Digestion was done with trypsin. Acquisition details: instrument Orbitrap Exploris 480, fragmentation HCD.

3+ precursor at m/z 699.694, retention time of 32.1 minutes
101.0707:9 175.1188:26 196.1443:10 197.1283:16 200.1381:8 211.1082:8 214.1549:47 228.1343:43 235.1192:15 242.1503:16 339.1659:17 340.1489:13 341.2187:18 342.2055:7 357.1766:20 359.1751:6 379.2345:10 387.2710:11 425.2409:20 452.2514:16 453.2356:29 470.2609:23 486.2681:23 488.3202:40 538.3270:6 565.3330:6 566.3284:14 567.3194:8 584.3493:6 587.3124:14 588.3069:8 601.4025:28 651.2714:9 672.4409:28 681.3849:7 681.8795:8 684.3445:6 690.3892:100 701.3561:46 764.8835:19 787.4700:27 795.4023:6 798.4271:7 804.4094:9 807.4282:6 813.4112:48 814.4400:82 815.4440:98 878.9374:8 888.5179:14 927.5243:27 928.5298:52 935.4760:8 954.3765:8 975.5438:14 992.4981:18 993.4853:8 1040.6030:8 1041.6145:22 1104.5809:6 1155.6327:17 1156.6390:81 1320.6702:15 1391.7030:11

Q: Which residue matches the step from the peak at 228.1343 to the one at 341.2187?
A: Delta = 113.0844; match: leucine or isoleucine (L/I) (residue mass 113.0841).

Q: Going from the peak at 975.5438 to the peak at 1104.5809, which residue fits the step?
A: Gap 129.0371: glutamate (E), residue mass 129.0426.

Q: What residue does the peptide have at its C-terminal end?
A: Residue: arginine (R).

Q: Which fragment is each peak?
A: [(175.1188, "y1"), (200.1381, "a2"), (211.1082, "b2-NH3"), (228.1343, "b2"), (341.2187, "b3"), (359.1751, "internal-NLM"), (387.2710, "y3"), (488.3202, "y4"), (601.4025, "y5"), (651.2714, "internal-PHASEE"), (672.4409, "y6"), (764.8835, "y14^2"), (787.4700, "y7"), (804.4094, "y15-H2O^2"), (813.4112, "y15^2"), (878.9374, "y16^2"), (888.5179, "y8"), (935.4760, "y17^2"), (975.5438, "y9"), (992.4981, "y18^2"), (993.4853, "b9"), (1104.5809, "y10"), (1320.6702, "y12"), (1391.7030, "y13")]

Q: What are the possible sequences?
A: INLMPHASEESTDALTVLR (firm, 99%)
Probable co-eluting peptide: QIDLIINTPVDR [z=2] - b2 242.1503, b3 357.1766, b4 470.2609, y4 486.2681, y5 587.3124, y6 701.3561, y7 814.4400, y8 927.5243, y10 1155.6327